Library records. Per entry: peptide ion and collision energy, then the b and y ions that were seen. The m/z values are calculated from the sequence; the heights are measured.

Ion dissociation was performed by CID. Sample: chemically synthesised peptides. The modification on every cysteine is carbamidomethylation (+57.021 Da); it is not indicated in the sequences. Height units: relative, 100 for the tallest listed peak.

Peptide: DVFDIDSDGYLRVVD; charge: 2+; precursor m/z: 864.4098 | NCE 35
"332.182","4" y3; "362.171","1" b3; "477.198","7" b4; "488.283","15" y4;
"590.282","10" b5; "601.367","11" y5; "683.828","2" y12(2+); "698.823","52" b12(2+);
"705.309","5" b6; "748.357","87" b13(2+); "757.362","10" y13(2+); "764.430","4" y6;
"792.341","3" b7; "797.891","100" b14(2+); "806.896","2" y14(2+); "821.452","8" y7;
"907.368","5" b8; "936.479","5" y8; "964.389","2" b9; "1023.511","7" y9;
"1127.453","9" b10; "1138.537","16" y10; "1240.537","12" b11; "1251.622","3" y11;
"1366.649","3" y12; "1396.638","20" b12; "1495.706","19" b13

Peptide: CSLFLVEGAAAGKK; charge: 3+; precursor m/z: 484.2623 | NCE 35
"147.113","2" y1; "237.655","1" y5(2+); "248.070","6" b2; "301.685","9" y7(2+);
"332.229","4" y3; "361.154","9" b3; "366.206","8" y8(2+); "403.266","10" y4;
"415.740","17" y9(2+); "472.282","18" y10(2+); "474.303","13" y5; "508.222","4" b4;
"545.341","37" y6; "602.362","100" y7; "621.307","15" b5; "645.874","24" y13(2+);
"652.837","2" b13(2+); "720.375","8" b6; "731.405","17" y8; "830.473","3" y9;
"849.417","1" b7; "906.439","2" b8

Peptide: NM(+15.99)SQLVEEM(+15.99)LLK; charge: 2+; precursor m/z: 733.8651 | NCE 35
"260.197","3" y2; "262.086","21" b2; "349.118","4" b3; "373.281","8" y3;
"477.176","15" b4; "520.316","14" y4; "559.810","2" y9(2+); "590.260","33" b5;
"603.326","4" y10(2+); "649.359","29" y5; "676.844","13" y11(2+); "689.329","32" b6;
"778.401","100" y6; "818.371","10" b7; "877.470","88" y7; "947.414","8" b8;
"990.554","65" y8; "1094.449","6" b9; "1118.613","27" y9; "1205.645","85" y10;
"1207.533","12" b10; "1320.617","25" b11

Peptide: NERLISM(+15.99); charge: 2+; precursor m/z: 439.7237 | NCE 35
"166.053","17" y1; "244.093","6" b2; "253.085","73" y2; "357.201","1" b6(2+);
"366.169","9" y3; "400.194","5" b3; "479.253","4" y4; "513.278","9" b4;
"626.362","100" b5; "635.354","20" y5; "713.394","21" b6

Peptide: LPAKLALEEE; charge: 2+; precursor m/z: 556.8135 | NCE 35
"211.144","5" b2; "277.103","12" y2; "282.181","2" b3; "297.702","4" b6(2+);
"406.146","6" y3; "410.276","7" b4; "418.766","5" b8(2+); "451.745","32" y8(2+);
"483.287","42" b9(2+); "500.271","100" y9(2+); "519.230","21" y4; "523.360","7" b5;
"590.267","4" y5; "594.397","22" b6; "703.351","6" y6; "707.481","31" b7;
"831.446","4" y7; "836.524","47" b8; "902.483","21" y8; "965.567","27" b9;
"999.536","10" y9

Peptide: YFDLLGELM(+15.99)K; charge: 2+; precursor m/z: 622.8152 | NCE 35
"294.148","4" y2; "311.139","13" b2; "407.232","7" y3; "426.166","28" b3;
"536.275","11" y4; "539.250","27" b4; "541.284","6" y9(2+); "593.296","100" y5;
"652.334","32" b5; "706.380","39" y6; "709.356","5" b6; "819.464","13" y7;
"838.398","5" b7; "934.491","45" y8; "951.482","3" b8; "1081.560","2" y9;
"1098.518","6" b9

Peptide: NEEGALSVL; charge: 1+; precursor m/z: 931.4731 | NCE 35
"501.194","11" b5; "502.324","2" y5; "559.345","4" y6; "614.278","47" b6;
"688.388","13" y7; "701.310","32" b7; "800.378","100" b8; "817.430","2" y8

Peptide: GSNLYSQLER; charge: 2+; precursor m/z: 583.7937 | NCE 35
"175.119","4" y1; "259.104","11" b3; "304.162","15" y2; "372.188","27" b4;
"417.246","14" y3; "511.767","15" y8(2+); "535.251","35" b5; "545.304","11" y4;
"555.283","26" y9(2+); "622.283","4" b6; "632.336","80" y5; "750.342","5" b7;
"795.400","100" y6; "863.426","10" b8; "908.484","9" y7; "992.468","10" b9;
"1022.527","1" y8

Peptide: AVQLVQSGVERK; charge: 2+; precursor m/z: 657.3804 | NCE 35
"299.171","42" b3; "303.214","17" y2; "402.222","4" y7(2+); "412.255","40" b4;
"432.257","11" y3; "451.756","3" y8(2+); "508.298","9" y9(2+); "511.324","23" b5;
"531.325","8" y4; "572.328","65" y10(2+); "584.328","3" b11(2+); "588.346","31" y5;
"621.862","12" y11(2+); "639.382","24" b6; "675.378","58" y6; "726.414","5" b7;
"783.436","6" b8; "803.437","100" y7; "882.504","5" b9; "902.505","73" y8;
"1011.547","18" b10; "1015.589","43" y9; "1143.648","10" y10; "1167.648","10" b11

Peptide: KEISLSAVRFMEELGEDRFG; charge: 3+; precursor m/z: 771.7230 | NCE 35
"258.145","2" b2; "371.229","3" b3; "379.209","8" y3; "397.196","1" y7(2+);
"458.261","4" b4; "492.795","1" b9(2+); "494.236","10" y4; "526.238","2" y9(2+);
"566.330","2" b10(2+); "571.345","4" b5; "623.278","4" y5; "631.850","2" b11(2+);
"658.377","3" b6; "665.293","5" y11(2+); "680.300","16" y6; "696.371","13" b12(2+);
"729.414","3" b7; "743.343","13" y12(2+); "760.893","7" b13(2+); "793.384","17" y7;
"817.435","11" b14(2+); "828.483","14" b8; "845.945","2" b15(2+); "871.912","46" y15(2+);
"910.467","6" b16(2+); "922.427","8" y8; "928.454","20" y16(2+); "967.980","4" b17(2+);
"971.970","68" y17(2+); "984.584","1" b9; "1028.512","97" y18(2+); "1051.469","4" y9;
"1093.033","100" y19(2+); "1119.565","1" b19(2+); "1182.510","1" y10; "1329.578","2" y11

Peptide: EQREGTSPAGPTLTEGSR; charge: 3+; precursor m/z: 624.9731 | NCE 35
"319.172","9" y3; "331.677","1" y6(2+); "351.164","1" b6(2+); "394.680","3" b7(2+);
"414.210","2" b3; "430.727","86" y8(2+); "443.207","2" b8(2+); "448.215","13" y4;
"459.238","37" y9(2+); "478.725","21" b9(2+); "507.236","40" b10(2+); "543.252","100" b4;
"549.263","53" y5; "555.762","2" b11(2+); "586.799","17" y12(2+); "600.274","2" b5;
"606.286","12" b12(2+); "662.347","37" y6; "665.833","2" y14(2+); "701.321","6" b6;
"713.352","10" b14(2+); "730.355","2" y15(2+); "763.394","9" y7; "777.873","9" b15(2+);
"788.353","41" b7; "806.384","1" b16(2+); "808.405","9" y16(2+); "849.900","3" b17(2+);
"860.447","58" y8; "917.469","29" y9; "956.443","23" b9; "988.506","6" y10;
"1013.465","35" b10; "1085.559","7" y11

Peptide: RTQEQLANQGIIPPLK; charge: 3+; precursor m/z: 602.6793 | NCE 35
"258.156","2" b2; "260.197","3" y2; "284.197","3" y5(2+); "322.162","2" b5(2+);
"340.739","2" y6(2+); "357.250","3" y3; "369.250","3" y7(2+); "378.704","4" b6(2+);
"386.215","2" b3; "414.222","6" b7(2+); "433.279","4" y8(2+); "454.302","60" y4;
"471.244","8" b8(2+); "490.300","7" y9(2+); "515.257","6" b4; "535.273","32" b9(2+);
"563.784","13" b10(2+); "567.386","80" y5; "582.361","10" y11(2+); "620.326","37" b11(2+);
"643.316","6" b5; "646.390","3" y12(2+); "676.868","100" b12(2+); "680.471","38" y6;
"710.912","11" y13(2+); "725.394","7" b13(2+); "737.492","27" y7; "756.400","9" b6;
"773.920","3" b14(2+); "774.941","2" y14(2+); "825.465","2" y15(2+); "827.437","10" b7;
"830.462","37" b15(2+); "865.551","4" y8; "941.480","3" b8; "979.594","5" y9;
"1050.631","1" y10

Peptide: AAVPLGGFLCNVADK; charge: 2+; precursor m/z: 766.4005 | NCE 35
"509.308","2" b6; "546.288","1" y5; "645.829","100" y12(2+); "695.363","8" y13(2+);
"706.319","2" y6; "713.398","1" b8; "819.403","2" y7; "826.482","2" b9;
"966.471","1" y8; "1023.493","3" y9; "1080.514","4" y10; "1199.624","2" b12;
"1270.661","1" b13; "1290.651","9" y12